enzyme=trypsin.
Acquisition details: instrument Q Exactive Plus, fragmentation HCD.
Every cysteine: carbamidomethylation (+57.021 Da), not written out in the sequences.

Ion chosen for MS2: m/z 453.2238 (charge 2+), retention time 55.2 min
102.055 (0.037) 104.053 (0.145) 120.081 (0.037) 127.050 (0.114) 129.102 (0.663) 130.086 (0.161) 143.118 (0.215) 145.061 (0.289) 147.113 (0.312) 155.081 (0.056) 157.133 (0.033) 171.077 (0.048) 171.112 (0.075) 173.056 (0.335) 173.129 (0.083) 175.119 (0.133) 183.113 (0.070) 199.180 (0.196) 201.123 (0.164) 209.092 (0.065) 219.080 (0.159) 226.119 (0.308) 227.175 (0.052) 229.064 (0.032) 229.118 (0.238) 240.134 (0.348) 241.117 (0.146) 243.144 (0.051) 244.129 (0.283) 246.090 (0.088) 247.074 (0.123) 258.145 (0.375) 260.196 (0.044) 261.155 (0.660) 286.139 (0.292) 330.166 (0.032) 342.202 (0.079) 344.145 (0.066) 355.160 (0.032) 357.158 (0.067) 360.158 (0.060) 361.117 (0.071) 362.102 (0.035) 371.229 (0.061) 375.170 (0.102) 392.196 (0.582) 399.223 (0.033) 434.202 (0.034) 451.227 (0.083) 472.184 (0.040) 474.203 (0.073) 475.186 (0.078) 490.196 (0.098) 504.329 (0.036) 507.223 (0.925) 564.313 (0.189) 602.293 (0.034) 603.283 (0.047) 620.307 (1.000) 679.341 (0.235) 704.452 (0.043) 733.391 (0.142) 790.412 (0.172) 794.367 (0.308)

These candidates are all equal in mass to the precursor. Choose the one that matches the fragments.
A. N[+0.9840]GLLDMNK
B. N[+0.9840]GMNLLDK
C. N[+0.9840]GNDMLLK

Selected: A, N[+0.9840]GLLDMNK. Matched b and y ions: 10 for A, 4 for B and 6 for C.

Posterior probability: 99%
Assigned peaks: immonium M 104.05 | y1-H2O 129.10 | y1-NH3 130.09 | internal GL-CO 143.12 | a2 145.06 | y1 147.11 | internal GL 171.11 | b2 173.06 | internal LL-CO 199.18 | internal LD-CO 201.12 | internal DM-CO 219.08 | internal LL 227.18 | internal LD 229.12 | y2-H2O 243.14 | y2-NH3 244.13 | internal MN 246.09 | internal DM 247.07 | a3 258.15 | y2 261.16 | b3 286.14 | internal LLD 342.20 | internal LDM 360.16 | internal DMN 361.12 | a4 371.23 | y3-NH3 375.17 | y3 392.20 | b4 399.22 | internal LDMN 474.20 | y4-NH3 490.20 | y4 507.22 | y5-H2O 602.29 | y5-NH3 603.28 | y5 620.31 | y6 733.39 | y7 790.41